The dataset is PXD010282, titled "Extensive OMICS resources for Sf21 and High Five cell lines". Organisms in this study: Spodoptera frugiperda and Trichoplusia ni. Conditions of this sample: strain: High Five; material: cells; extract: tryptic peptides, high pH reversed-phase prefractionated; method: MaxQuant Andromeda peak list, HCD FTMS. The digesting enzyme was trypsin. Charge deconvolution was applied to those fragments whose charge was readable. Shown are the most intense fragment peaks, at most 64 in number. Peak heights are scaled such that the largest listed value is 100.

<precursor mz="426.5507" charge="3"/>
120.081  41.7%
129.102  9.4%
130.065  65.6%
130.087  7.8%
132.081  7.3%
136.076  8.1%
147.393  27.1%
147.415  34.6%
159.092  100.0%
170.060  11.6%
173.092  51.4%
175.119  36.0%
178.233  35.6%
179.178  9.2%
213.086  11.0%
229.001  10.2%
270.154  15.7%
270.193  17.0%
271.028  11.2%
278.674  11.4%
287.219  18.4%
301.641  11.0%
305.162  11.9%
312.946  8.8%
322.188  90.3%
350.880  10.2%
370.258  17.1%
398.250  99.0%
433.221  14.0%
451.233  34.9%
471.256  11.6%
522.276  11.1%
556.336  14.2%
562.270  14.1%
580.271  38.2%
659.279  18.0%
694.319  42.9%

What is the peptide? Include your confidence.
RLQWNEEFR, probability 99%

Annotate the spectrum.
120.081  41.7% [Imm-F]
129.102  9.4% [none]
130.065  65.6% [none]
130.087  7.8% [none]
132.081  7.3% [none]
136.076  8.1% [none]
147.393  27.1% [none]
147.415  34.6% [none]
159.092  100.0% [Imm-W]
170.060  11.6% [none]
173.092  51.4% [none]
175.119  36.0% [y1]
178.233  35.6% [none]
179.178  9.2% [none]
213.086  11.0% [none]
229.001  10.2% [none]
270.154  15.7% [none]
270.193  17.0% [b2]
271.028  11.2% [none]
278.674  11.4% [none]
287.219  18.4% [none]
301.641  11.0% [none]
305.162  11.9% [y2-NH3]
312.946  8.8% [none]
322.188  90.3% [y2]
350.880  10.2% [none]
370.258  17.1% [a3]
398.250  99.0% [b3]
433.221  14.0% [y3-H2O]
451.233  34.9% [y3]
471.256  11.6% [none]
522.276  11.1% [none]
556.336  14.2% [none]
562.270  14.1% [y4-H2O]
580.271  38.2% [y4]
659.279  18.0% [none]
694.319  42.9% [y5]

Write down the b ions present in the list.
b2 and b3.

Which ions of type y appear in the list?
y1, y2, y3, y4 and y5.

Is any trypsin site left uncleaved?
1: after R1.